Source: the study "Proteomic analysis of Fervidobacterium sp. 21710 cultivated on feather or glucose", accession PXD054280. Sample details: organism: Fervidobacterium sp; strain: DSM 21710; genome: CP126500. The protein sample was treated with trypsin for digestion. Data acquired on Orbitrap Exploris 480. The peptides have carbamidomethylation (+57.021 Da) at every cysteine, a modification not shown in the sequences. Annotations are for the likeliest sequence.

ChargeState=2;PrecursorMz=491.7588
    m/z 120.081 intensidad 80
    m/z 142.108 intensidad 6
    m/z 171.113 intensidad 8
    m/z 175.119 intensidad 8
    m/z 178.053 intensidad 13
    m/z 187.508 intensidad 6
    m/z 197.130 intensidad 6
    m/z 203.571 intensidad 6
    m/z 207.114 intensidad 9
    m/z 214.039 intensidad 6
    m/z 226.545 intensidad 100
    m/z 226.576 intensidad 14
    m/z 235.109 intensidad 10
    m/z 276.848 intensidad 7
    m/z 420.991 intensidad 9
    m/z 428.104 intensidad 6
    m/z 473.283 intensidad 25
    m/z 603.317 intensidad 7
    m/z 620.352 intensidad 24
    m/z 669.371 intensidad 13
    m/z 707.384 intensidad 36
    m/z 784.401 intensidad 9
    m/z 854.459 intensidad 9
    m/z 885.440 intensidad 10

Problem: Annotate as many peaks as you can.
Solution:
- y1, 175.119
- y4, 473.283
- y5, 620.352
- y6, 707.384
- y7, 854.459
- int(FS-CO), 207.114
- int(FS), 235.109
- imm. F, 120.081

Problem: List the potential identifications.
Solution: GAFSFGQLR, 99%

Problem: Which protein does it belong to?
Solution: Uncharacterized protein (ENT72_05030, A0A7C4VVU8, Fervidobacterium pennivorans), residues 198 to 206 (not unique: other genes encoding it, 3).